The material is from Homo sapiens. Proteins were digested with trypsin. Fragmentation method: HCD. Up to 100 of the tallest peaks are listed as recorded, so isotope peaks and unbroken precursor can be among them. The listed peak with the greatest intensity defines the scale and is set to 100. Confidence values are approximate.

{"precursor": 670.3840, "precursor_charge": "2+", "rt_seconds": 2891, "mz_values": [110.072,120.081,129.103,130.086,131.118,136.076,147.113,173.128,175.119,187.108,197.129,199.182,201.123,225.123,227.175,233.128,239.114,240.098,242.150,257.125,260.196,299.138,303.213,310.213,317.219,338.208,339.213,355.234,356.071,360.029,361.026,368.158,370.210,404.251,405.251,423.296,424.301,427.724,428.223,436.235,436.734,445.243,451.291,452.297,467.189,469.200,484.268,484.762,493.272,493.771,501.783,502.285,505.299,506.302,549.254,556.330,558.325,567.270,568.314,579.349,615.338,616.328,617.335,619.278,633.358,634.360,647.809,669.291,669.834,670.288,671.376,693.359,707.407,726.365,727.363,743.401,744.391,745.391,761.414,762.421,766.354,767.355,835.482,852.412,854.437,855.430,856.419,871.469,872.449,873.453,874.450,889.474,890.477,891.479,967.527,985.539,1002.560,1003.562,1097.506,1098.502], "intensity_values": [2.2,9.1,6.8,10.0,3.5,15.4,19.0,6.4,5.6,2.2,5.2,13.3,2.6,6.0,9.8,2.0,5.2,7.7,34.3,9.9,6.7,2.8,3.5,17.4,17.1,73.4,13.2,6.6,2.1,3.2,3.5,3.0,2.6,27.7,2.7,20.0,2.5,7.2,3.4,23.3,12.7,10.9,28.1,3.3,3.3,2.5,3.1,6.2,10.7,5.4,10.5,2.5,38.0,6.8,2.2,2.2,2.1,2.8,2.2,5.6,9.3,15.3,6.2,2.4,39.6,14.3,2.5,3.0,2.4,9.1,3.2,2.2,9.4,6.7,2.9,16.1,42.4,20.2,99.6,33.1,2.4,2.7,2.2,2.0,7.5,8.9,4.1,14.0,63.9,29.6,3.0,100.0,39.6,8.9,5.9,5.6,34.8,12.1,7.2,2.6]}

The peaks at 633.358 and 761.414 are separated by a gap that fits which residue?
A residue mass of 128.059, that of glutamine (Q), matches the observed gap of 128.056.

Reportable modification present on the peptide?
Yes - cyclisation to pyroglutamate on the N-terminus.

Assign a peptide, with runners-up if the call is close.
[-17.0265]-QLLLQQQTSGLK (confidence 99%)

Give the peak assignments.
ion	m/z
y1 +K	147.11
y2 +L	260.20
y3 +G	317.22
y4 +S	404.25
y5 +T	505.30
y6 +Q	633.36
y7 +Q	761.41
y8 +Q	889.47
y8^2	445.24
y9 +L	1002.56
y9^2	501.78
y10^2 +L	558.33
b2 +[-17.0265]-QL	225.12
b3 +L	338.21
b4 +L	451.29
b5 +Q	579.35
b6 +Q	707.41
y1-18	129.10
y1-17	130.09
y6-17	616.33
y7-18	743.40
y7-17	744.39
y8-18	871.47
y8-17	872.45
y8-18^2	436.24
y9-17	985.54
y9-17^2	493.27
a2	197.13
a3	310.21
a4	423.30
internal LL-28	199.18
internal LL	227.18
internal LQ	242.15
internal QQ	257.13
internal LLQ	355.23
internal LQQ	370.21
b3 iso1	339.21
y4 iso1	405.25
a4 iso1	424.30
y8-18^2 iso1	436.73
b4 iso1	452.30
y9-17^2 iso1	493.77
y9^2 iso1	502.29
y5 iso1	506.30
y6-17 iso1	617.34
y6 iso1	634.36
y7-17 iso1	745.39
y7 iso1	762.42
y8-17 iso1	873.45
y8-17 iso2	874.45
y8 iso1	890.48
y8 iso2	891.48
y9 iso1	1003.56

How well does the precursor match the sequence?
Theoretical m/z = 670.3826, thus error = +2.0 ppm.

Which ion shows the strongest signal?
m/z 889.474 corresponds to y8, i.e. the last 8 residues (QQQTSGLK), charge 1+.